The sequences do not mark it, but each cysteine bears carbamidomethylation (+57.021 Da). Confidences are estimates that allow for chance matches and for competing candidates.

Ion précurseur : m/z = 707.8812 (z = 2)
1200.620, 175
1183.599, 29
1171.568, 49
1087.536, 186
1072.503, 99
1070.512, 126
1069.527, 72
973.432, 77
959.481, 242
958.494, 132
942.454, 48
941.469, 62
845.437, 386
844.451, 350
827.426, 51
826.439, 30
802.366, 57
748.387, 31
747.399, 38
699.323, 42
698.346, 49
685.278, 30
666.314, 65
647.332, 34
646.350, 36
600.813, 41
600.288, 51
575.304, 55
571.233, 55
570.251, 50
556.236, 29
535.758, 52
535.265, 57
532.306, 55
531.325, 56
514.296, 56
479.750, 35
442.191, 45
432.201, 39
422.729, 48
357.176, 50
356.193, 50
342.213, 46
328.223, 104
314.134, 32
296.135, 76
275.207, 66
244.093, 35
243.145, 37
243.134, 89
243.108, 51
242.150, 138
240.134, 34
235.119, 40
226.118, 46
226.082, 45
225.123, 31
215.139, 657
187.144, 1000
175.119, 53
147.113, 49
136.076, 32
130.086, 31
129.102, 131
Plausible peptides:
* TIIQ(+0.98)NPTDQQKK (confidence 60%)
* TIIQN(+0.98)PTDQQKK (confidence 35%)
Localization is not certain.
Source protein: Proliferation-associated protein 2G4 (PA2G4, Q9UQ80) | Position in protein: 200-211
Ion assignments (best match):
129.102 y1-H2O+
130.086 y1-NH3+
147.113 y1+
187.144 a2+
215.139 b2+
243.134 internal-IQ(+0.98)
244.093 internal-Q(+0.98)N
275.207 y2+
314.134 internal-PTD
328.223 b3+
357.176 internal-IQ(+0.98)N
422.729 y7++
442.191 internal-Q(+0.98)NPT
479.750 y8++
514.296 y4-NH3+
531.325 y4+
535.265 y9-H2O++
535.758 y9-NH3++
570.251 internal-PTDQQ
600.813 y10++
646.350 y5+
698.346 internal-PTDQQK
747.399 y6+
826.439 y7-H2O+
827.426 y7-NH3+
844.451 y7+
941.469 y8-NH3+
958.494 y8+
1069.527 y9-H2O+
1070.512 y9-NH3+
1087.536 y9+
1183.599 y10-NH3+
1200.620 y10+

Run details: Sample species: Homo sapiens. The sample: clinical group: histologically normal; time: fetal; material: testis; extract: basic reversed-phase peptide fractionation; method: basic reversed-phase fractionation, LTQ Orbitrap Elite; fraction: 25. enzyme=trypsin. Fragmentation = HCD.